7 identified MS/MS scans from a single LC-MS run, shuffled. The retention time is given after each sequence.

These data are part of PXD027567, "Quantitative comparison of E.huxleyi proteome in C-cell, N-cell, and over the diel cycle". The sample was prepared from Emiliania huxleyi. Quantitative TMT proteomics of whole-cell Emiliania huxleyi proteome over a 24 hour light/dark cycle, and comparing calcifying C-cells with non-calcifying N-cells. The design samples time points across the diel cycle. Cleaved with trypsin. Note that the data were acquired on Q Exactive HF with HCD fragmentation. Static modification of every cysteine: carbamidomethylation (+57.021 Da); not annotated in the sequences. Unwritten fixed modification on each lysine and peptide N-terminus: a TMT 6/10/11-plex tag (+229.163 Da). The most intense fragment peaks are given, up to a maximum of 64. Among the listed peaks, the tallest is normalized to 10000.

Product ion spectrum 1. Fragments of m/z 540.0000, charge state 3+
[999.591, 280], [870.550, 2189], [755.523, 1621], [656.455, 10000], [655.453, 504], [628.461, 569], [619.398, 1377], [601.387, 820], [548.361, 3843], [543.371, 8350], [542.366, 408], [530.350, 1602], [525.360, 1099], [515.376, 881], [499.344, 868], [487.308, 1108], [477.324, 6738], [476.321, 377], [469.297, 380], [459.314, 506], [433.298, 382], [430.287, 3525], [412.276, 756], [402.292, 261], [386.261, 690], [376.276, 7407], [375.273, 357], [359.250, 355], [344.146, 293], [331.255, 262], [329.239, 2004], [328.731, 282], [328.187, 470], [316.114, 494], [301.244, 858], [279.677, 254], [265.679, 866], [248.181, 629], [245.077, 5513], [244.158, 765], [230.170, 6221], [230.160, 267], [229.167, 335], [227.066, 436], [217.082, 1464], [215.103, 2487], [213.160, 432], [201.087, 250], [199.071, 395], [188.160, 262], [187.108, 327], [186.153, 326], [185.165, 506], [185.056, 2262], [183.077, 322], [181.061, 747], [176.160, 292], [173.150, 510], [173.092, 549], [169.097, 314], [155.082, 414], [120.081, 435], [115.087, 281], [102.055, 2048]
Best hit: VTLLVDEAATK [0.99]
Fragment ions:
[999.591, 280] "b(7)", [870.550, 2189] "b(6)", [755.523, 1621] "b(5)", [656.455, 10000] "b(4)", [655.453, 504] "?", [628.461, 569] "a(4)", [619.398, 1377] "y(4)", [601.387, 820] "y(4)-H2O", [548.361, 3843] "y(3)", [543.371, 8350] "b(3)", [542.366, 408] "?", [530.350, 1602] "y(3)-H2O", [525.360, 1099] "b(3)-H2O", [515.376, 881] "a(3)", [499.344, 868] "?", [487.308, 1108] "?", [477.324, 6738] "y(2)", [476.321, 377] "?", [469.297, 380] "?", [459.314, 506] "y(2)-H2O", [433.298, 382] "?", [430.287, 3525] "b(2)", [412.276, 756] "b(2)-H2O", [402.292, 261] "a(2)", [386.261, 690] "?", [376.276, 7407] "y(1)", [375.273, 357] "?", [359.250, 355] "y(1)-NH3", [344.146, 293] "internal VDE", [331.255, 262] "?", [329.239, 2004] "b(1)", [328.731, 282] "?", [328.187, 470] "internal LVD", [316.114, 494] "internal DEA", [301.244, 858] "a(1)", [279.677, 254] "?", [265.679, 866] "y(3)-H2O++", [248.181, 629] "?", [245.077, 5513] "internal DE", [244.158, 765] "?", [230.170, 6221] "intact tag", [230.160, 267] "y(2)-H2O++", [229.167, 335] "?", [227.066, 436] "internal DE-H2O", [217.082, 1464] "internal DE-CO", [215.103, 2487] "internal VD", [213.160, 432] "internal LV", [201.087, 250] "internal EA", [199.071, 395] "?", [188.160, 262] "?", [187.108, 327] "internal VD-CO", [186.153, 326] "?", [185.165, 506] "internal LV-CO", [185.056, 2262] "?", [183.077, 322] "internal EA-H2O", [181.061, 747] "?", [176.160, 292] "?", [173.150, 510] "?", [173.092, 549] "internal AT", [169.097, 314] "?", [155.082, 414] "internal AT-H2O", [120.081, 435] "?", [115.087, 281] "?", [102.055, 2048] "immonium E"
RT: 173.9 min

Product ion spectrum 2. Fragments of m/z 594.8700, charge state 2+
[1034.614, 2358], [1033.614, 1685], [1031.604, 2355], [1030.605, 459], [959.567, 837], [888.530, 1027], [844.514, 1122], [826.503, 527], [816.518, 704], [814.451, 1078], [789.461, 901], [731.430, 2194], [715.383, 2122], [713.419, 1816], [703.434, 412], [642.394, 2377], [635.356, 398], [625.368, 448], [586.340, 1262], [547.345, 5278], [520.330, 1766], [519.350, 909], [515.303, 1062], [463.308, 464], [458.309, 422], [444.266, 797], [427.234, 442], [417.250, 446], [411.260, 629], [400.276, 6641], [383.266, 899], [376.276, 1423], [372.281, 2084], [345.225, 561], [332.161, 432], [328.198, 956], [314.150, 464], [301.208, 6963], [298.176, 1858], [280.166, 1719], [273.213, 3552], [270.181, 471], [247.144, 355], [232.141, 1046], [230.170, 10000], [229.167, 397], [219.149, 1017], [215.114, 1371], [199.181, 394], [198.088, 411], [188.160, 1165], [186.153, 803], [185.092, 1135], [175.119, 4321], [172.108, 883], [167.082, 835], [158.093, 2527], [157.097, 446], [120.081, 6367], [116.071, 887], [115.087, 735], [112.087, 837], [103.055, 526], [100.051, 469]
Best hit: AVFPSIIGR [0.99]
Fragment ions:
[1034.614, 2358] "?", [1033.614, 1685] "?", [1031.604, 2355] "?", [1030.605, 459] "?", [959.567, 837] "?", [888.530, 1027] "y(8)", [844.514, 1122] "b(6)", [826.503, 527] "b(6)-H2O", [816.518, 704] "a(6)", [814.451, 1078] "?", [789.461, 901] "y(7)", [731.430, 2194] "b(5)", [715.383, 2122] "?", [713.419, 1816] "b(5)-H2O", [703.434, 412] "a(5)", [642.394, 2377] "y(6)", [635.356, 398] "?", [625.368, 448] "y(6)-NH3", [586.340, 1262] "?", [547.345, 5278] "b(3)", [520.330, 1766] "?", [519.350, 909] "a(3)", [515.303, 1062] "?", [463.308, 464] "?", [458.309, 422] "y(4)", [444.266, 797] "?", [427.234, 442] "?", [417.250, 446] "?", [411.260, 629] "internal PSII", [400.276, 6641] "b(2)", [383.266, 899] "?", [376.276, 1423] "?", [372.281, 2084] "a(2)", [345.225, 561] "y(3)", [332.161, 432] "internal FPS", [328.198, 956] "y(3)-NH3", [314.150, 464] "internal FPS-H2O", [301.208, 6963] "b(1)", [298.176, 1858] "internal PSI", [280.166, 1719] "internal PSI-H2O", [273.213, 3552] "a(1)", [270.181, 471] "?", [247.144, 355] "internal VF", [232.141, 1046] "y(2)", [230.170, 10000] "intact tag", [229.167, 397] "?", [219.149, 1017] "internal VF-CO", [215.114, 1371] "y(2)-NH3", [199.181, 394] "?", [198.088, 411] "?", [188.160, 1165] "?", [186.153, 803] "?", [185.092, 1135] "internal PS", [175.119, 4321] "y(1)", [172.108, 883] "?", [167.082, 835] "internal PS-H2O", [158.093, 2527] "y(1)-NH3", [157.097, 446] "internal PS-CO", [120.081, 6367] "immonium F", [116.071, 887] "?", [115.087, 735] "?", [112.087, 837] "immonium R-NH3", [103.055, 526] "?", [100.051, 469] "?"
RT: 158.4 min

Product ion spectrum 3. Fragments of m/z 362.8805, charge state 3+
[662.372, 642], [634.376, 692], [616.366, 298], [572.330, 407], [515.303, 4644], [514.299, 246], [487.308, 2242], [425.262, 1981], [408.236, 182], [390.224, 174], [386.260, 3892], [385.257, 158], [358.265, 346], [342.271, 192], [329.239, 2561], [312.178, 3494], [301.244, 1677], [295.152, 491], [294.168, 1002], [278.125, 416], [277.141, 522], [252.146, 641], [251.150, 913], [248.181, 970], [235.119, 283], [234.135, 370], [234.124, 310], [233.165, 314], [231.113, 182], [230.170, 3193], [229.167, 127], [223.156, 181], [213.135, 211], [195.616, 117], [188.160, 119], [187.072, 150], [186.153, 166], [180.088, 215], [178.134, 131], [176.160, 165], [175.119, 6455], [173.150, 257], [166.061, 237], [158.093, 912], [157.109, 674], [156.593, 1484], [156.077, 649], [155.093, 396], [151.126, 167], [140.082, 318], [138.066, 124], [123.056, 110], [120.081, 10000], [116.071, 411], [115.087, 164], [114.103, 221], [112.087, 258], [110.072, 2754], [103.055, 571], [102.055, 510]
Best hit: VGEFLHR [0.99]
Fragment ions:
[662.372, 642] "b(4)", [634.376, 692] "a(4)", [616.366, 298] "?", [572.330, 407] "y(4)", [515.303, 4644] "b(3)", [514.299, 246] "?", [487.308, 2242] "a(3)", [425.262, 1981] "y(3)", [408.236, 182] "y(3)-NH3", [390.224, 174] "?", [386.260, 3892] "b(2)", [385.257, 158] "?", [358.265, 346] "a(2)", [342.271, 192] "?", [329.239, 2561] "b(1)", [312.178, 3494] "y(2)", [301.244, 1677] "a(1)", [295.152, 491] "y(2)-NH3", [294.168, 1002] "y(2)-H2O", [278.125, 416] "?", [277.141, 522] "?", [252.146, 641] "?", [251.150, 913] "internal LH", [248.181, 970] "?", [235.119, 283] "?", [234.135, 370] "?", [234.124, 310] "?", [233.165, 314] "?", [231.113, 182] "?", [230.170, 3193] "intact tag", [229.167, 127] "?", [223.156, 181] "internal LH-CO", [213.135, 211] "y(3)++", [195.616, 117] "?", [188.160, 119] "?", [187.072, 150] "internal GE", [186.153, 166] "?", [180.088, 215] "?", [178.134, 131] "?", [176.160, 165] "?", [175.119, 6455] "y(1)", [173.150, 257] "?", [166.061, 237] "?", [158.093, 912] "y(1)-NH3", [157.109, 674] "y(1)-H2O", [156.593, 1484] "y(2)++", [156.077, 649] "?", [155.093, 396] "?", [151.126, 167] "?", [140.082, 318] "?", [138.066, 124] "?", [123.056, 110] "?", [120.081, 10000] "immonium F", [116.071, 411] "?", [115.087, 164] "?", [114.103, 221] "?", [112.087, 258] "immonium R-NH3", [110.072, 2754] "immonium H", [103.055, 571] "?", [102.055, 510] "immonium E"
RT: 71.0 min

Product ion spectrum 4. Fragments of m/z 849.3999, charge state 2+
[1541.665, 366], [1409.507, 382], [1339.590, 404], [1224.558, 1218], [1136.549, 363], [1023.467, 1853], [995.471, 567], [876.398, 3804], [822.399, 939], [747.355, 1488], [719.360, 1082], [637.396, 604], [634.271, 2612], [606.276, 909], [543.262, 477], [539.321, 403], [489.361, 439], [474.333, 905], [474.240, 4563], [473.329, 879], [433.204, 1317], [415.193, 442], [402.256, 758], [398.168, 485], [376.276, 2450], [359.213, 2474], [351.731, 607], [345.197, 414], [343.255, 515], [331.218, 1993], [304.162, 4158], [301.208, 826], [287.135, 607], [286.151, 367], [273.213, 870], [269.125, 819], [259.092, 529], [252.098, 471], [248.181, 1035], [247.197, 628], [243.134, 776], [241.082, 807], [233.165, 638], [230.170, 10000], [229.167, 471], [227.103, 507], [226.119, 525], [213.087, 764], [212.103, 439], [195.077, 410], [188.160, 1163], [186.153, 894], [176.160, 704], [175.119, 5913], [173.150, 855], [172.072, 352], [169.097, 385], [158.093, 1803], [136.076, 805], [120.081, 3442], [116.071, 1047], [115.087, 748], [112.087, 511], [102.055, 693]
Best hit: EDCLEFLEEER [0.99]
Fragment ions:
[1541.665, 366] "?", [1409.507, 382] "?", [1339.590, 404] "y(10)", [1224.558, 1218] "y(9)", [1136.549, 363] "b(7)", [1023.467, 1853] "b(6)", [995.471, 567] "a(6)", [876.398, 3804] "b(5)", [822.399, 939] "y(6)", [747.355, 1488] "b(4)", [719.360, 1082] "a(4)", [637.396, 604] "?", [634.271, 2612] "b(3)", [606.276, 909] "a(3)", [543.262, 477] "?", [539.321, 403] "?", [489.361, 439] "?", [474.333, 905] "?", [474.240, 4563] "b(2)", [473.329, 879] "?", [433.204, 1317] "y(3)", [415.193, 442] "y(3)-H2O", [402.256, 758] "?", [398.168, 485] "?", [376.276, 2450] "?", [359.213, 2474] "b(1)", [351.731, 607] "?", [345.197, 414] "?", [343.255, 515] "?", [331.218, 1993] "a(1)", [304.162, 4158] "y(2)", [301.208, 826] "?", [287.135, 607] "y(2)-NH3", [286.151, 367] "y(2)-H2O", [273.213, 870] "?", [269.125, 819] "?", [259.092, 529] "internal EE", [252.098, 471] "?", [248.181, 1035] "?", [247.197, 628] "?", [243.134, 776] "internal LE", [241.082, 807] "internal EE-H2O", [233.165, 638] "?", [230.170, 10000] "intact tag", [229.167, 471] "?", [227.103, 507] "?", [226.119, 525] "?", [213.087, 764] "?", [212.103, 439] "?", [195.077, 410] "?", [188.160, 1163] "?", [186.153, 894] "?", [176.160, 704] "?", [175.119, 5913] "y(1)", [173.150, 855] "?", [172.072, 352] "?", [169.097, 385] "?", [158.093, 1803] "y(1)-NH3", [136.076, 805] "?", [120.081, 3442] "immonium F", [116.071, 1047] "?", [115.087, 748] "?", [112.087, 511] "immonium R-NH3", [102.055, 693] "immonium E"
RT: 156.9 min

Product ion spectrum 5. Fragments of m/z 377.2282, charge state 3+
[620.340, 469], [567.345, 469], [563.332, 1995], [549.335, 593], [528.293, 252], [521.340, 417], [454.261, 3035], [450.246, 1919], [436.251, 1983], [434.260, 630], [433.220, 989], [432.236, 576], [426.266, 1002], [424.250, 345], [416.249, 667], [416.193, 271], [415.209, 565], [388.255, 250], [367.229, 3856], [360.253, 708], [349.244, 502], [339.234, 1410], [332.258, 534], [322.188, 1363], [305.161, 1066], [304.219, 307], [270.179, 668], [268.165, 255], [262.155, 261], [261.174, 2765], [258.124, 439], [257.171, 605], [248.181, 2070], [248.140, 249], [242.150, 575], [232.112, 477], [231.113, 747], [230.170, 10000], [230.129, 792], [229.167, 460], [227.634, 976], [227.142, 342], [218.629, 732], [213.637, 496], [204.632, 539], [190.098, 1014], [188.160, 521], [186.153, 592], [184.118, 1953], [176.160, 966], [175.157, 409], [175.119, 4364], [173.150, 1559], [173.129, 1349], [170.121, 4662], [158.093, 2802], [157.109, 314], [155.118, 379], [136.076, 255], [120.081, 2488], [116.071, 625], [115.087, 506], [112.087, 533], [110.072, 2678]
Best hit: HSLLQFR [0.99]
Fragment ions:
[620.340, 469] "?", [567.345, 469] "b(3)", [563.332, 1995] "y(4)", [549.335, 593] "b(3)-H2O", [528.293, 252] "?", [521.340, 417] "?", [454.261, 3035] "b(2)", [450.246, 1919] "y(3)", [436.251, 1983] "b(2)-H2O", [434.260, 630] "?", [433.220, 989] "y(3)-NH3", [432.236, 576] "y(3)-H2O", [426.266, 1002] "a(2)", [424.250, 345] "?", [416.249, 667] "?", [416.193, 271] "?", [415.209, 565] "?", [388.255, 250] "?", [367.229, 3856] "b(1)", [360.253, 708] "?", [349.244, 502] "?", [339.234, 1410] "a(1)", [332.258, 534] "?", [322.188, 1363] "y(2)", [305.161, 1066] "y(2)-NH3", [304.219, 307] "?", [270.179, 668] "?", [268.165, 255] "?", [262.155, 261] "?", [261.174, 2765] "?", [258.124, 439] "?", [257.171, 605] "?", [248.181, 2070] "?", [248.140, 249] "?", [242.150, 575] "internal LQ", [232.112, 477] "?", [231.113, 747] "?", [230.170, 10000] "intact tag", [230.129, 792] "?", [229.167, 460] "?", [227.634, 976] "b(2)++", [227.142, 342] "?", [218.629, 732] "b(2)-H2O++", [213.637, 496] "?", [204.632, 539] "?", [190.098, 1014] "?", [188.160, 521] "?", [186.153, 592] "?", [184.118, 1953] "b(1)++", [176.160, 966] "?", [175.157, 409] "?", [175.119, 4364] "y(1)", [173.150, 1559] "?", [173.129, 1349] "?", [170.121, 4662] "?", [158.093, 2802] "y(1)-NH3", [157.109, 314] "y(1)-H2O", [155.118, 379] "?", [136.076, 255] "?", [120.081, 2488] "immonium F", [116.071, 625] "?", [115.087, 506] "?", [112.087, 533] "immonium R-NH3", [110.072, 2678] "immonium H"
RT: 67.0 min

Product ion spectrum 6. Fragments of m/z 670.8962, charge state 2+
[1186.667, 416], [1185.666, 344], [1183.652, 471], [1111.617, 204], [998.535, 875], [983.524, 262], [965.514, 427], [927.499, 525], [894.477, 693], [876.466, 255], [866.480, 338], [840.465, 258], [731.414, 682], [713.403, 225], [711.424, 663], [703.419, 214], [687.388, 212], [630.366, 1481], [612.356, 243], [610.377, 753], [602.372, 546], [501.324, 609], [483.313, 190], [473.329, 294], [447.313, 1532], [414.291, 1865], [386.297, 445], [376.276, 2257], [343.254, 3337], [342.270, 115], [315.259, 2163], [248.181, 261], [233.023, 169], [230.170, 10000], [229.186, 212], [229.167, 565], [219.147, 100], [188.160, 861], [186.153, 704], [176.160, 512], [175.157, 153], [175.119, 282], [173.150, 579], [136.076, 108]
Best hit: LASETYAK [0.99]
Fragment ions:
[1186.667, 416] "?", [1185.666, 344] "?", [1183.652, 471] "?", [1111.617, 204] "?", [998.535, 875] "y(7)", [983.524, 262] "?", [965.514, 427] "b(7)", [927.499, 525] "y(6)", [894.477, 693] "b(6)", [876.466, 255] "b(6)-H2O", [866.480, 338] "a(6)", [840.465, 258] "y(5)", [731.414, 682] "b(5)", [713.403, 225] "b(5)-H2O", [711.424, 663] "y(4)", [703.419, 214] "a(5)", [687.388, 212] "?", [630.366, 1481] "b(4)", [612.356, 243] "b(4)-H2O", [610.377, 753] "y(3)", [602.372, 546] "a(4)", [501.324, 609] "b(3)", [483.313, 190] "b(3)-H2O", [473.329, 294] "a(3)", [447.313, 1532] "y(2)", [414.291, 1865] "b(2)", [386.297, 445] "a(2)", [376.276, 2257] "y(1)", [343.254, 3337] "b(1)", [342.270, 115] "?", [315.259, 2163] "a(1)", [248.181, 261] "?", [233.023, 169] "?", [230.170, 10000] "intact tag", [229.186, 212] "?", [229.167, 565] "?", [219.147, 100] "?", [188.160, 861] "?", [186.153, 704] "?", [176.160, 512] "?", [175.157, 153] "?", [175.119, 282] "?", [173.150, 579] "?", [136.076, 108] "immonium Y"
RT: 71.4 min

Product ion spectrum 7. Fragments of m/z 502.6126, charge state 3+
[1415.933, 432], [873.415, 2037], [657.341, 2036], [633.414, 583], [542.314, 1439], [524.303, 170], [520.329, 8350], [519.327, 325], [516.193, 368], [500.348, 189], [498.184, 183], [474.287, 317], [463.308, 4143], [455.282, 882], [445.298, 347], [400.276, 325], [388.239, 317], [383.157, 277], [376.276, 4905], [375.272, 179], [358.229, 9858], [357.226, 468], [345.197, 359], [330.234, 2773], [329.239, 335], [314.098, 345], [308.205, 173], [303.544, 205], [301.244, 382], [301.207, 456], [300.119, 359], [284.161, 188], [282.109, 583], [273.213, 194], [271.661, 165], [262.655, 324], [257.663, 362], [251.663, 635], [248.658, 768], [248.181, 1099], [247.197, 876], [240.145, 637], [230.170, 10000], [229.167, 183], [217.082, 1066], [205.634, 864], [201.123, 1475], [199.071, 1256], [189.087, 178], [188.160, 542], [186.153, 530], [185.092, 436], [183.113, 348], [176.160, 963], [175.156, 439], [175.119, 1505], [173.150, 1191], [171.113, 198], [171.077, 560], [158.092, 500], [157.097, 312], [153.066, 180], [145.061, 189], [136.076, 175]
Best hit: QPSDTDLGSK [0.99]
Fragment ions:
[1415.933, 432] "?", [873.415, 2037] "b(6)", [657.341, 2036] "b(4)", [633.414, 583] "y(4)", [542.314, 1439] "b(3)", [524.303, 170] "b(3)-H2O", [520.329, 8350] "y(3)", [519.327, 325] "?", [516.193, 368] "internal PSDTD", [500.348, 189] "?", [498.184, 183] "?", [474.287, 317] "?", [463.308, 4143] "y(2)", [455.282, 882] "b(2)", [445.298, 347] "y(2)-H2O", [400.276, 325] "?", [388.239, 317] "?", [383.157, 277] "?", [376.276, 4905] "y(1)", [375.272, 179] "?", [358.229, 9858] "b(1)", [357.226, 468] "?", [345.197, 359] "?", [330.234, 2773] "a(1)", [329.239, 335] "?", [314.098, 345] "?", [308.205, 173] "y(4)-H2O++", [303.544, 205] "?", [301.244, 382] "?", [301.207, 456] "?", [300.119, 359] "internal PSD", [284.161, 188] "?", [282.109, 583] "internal PSD-H2O", [273.213, 194] "?", [271.661, 165] "?", [262.655, 324] "?", [257.663, 362] "?", [251.663, 635] "y(3)-H2O++", [248.658, 768] "?", [248.181, 1099] "?", [247.197, 876] "?", [240.145, 637] "?", [230.170, 10000] "intact tag", [229.167, 183] "?", [217.082, 1066] "internal DT", [205.634, 864] "?", [201.123, 1475] "?", [199.071, 1256] "internal DT-H2O", [189.087, 178] "internal DT-CO", [188.160, 542] "?", [186.153, 530] "?", [185.092, 436] "internal PS", [183.113, 348] "?", [176.160, 963] "?", [175.156, 439] "?", [175.119, 1505] "?", [173.150, 1191] "?", [171.113, 198] "internal LG", [171.077, 560] "?", [158.092, 500] "?", [157.097, 312] "internal PS-CO", [153.066, 180] "?", [145.061, 189] "internal GS", [136.076, 175] "?"
RT: 50.2 min